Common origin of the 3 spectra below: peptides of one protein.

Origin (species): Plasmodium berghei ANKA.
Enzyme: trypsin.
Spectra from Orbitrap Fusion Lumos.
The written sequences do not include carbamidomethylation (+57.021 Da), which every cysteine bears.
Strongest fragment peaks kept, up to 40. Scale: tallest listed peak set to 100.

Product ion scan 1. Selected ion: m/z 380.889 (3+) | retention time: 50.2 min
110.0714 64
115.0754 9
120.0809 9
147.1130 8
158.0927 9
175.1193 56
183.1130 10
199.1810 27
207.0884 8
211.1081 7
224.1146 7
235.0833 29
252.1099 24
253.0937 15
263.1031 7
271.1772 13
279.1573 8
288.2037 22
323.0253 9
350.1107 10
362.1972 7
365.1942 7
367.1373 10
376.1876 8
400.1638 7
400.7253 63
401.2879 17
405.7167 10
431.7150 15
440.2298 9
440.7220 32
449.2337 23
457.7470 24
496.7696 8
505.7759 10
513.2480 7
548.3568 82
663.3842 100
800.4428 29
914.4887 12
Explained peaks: {"175.12": "y1", "288.20": "y2", "401.29": "y3", "548.36": "y4", "663.38": "y5", "800.44": "y6", "400.73": "y6^2", "914.49": "y7", "457.75": "y7^2", "158.09": "y1-NH3", "271.18": "y2-NH3", "449.23": "y7-NH3^2", "505.78": "y8-NH3^2", "199.18": "a2", "224.11": "int NH-CO", "252.11": "int NH", "253.09": "int HD", "263.10": "int DF", "365.19": "int INH", "367.14": "int NHD", "376.19": "int DFL", "400.16": "int HDF", "513.25": "int HDFL", "110.07": "imm. H", "120.08": "imm. F"}
Peptide: IINHDFLLR (99%)

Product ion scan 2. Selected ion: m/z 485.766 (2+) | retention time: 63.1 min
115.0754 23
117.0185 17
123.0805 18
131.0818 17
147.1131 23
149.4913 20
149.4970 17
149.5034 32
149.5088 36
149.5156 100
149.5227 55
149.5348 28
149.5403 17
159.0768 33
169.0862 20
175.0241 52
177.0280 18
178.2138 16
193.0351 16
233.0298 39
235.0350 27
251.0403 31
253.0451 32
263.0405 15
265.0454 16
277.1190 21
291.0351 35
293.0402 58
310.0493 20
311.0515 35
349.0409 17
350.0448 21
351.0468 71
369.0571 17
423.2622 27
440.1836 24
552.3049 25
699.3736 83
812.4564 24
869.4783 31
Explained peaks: {"147.11": "y1", "423.26": "y3", "552.30": "y4", "699.37": "y5", "812.46": "y6", "869.48": "y7", "159.08": "b2", "131.08": "a2", "440.18": "int FEY"}
Peptide: TGIFEYLK (99%)

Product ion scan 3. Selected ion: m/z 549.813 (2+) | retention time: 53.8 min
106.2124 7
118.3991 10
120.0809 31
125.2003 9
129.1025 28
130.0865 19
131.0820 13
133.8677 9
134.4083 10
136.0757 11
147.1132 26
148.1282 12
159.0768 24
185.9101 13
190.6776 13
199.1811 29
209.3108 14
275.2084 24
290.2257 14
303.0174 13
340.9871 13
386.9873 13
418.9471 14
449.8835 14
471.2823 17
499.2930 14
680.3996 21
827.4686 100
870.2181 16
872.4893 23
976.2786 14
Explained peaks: {"147.11": "y1", "275.21": "y2", "680.40": "y5", "827.47": "y6", "499.29": "y8^2", "159.08": "b2", "129.10": "y1-H2O", "130.09": "y1-NH3", "131.08": "a2", "120.08": "imm. F", "136.08": "imm. Y"}
Peptide: TGIFEYLKK (99%)

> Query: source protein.
Uncharacterized protein (PBANKA_1365100, A0A509AYN3).

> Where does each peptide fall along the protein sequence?
IINHDFLLR (276-284), TGIFEYLK (352-359), TGIFEYLKK (352-360).

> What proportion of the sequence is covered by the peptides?
Coverage = 18/1469 residues = 1%.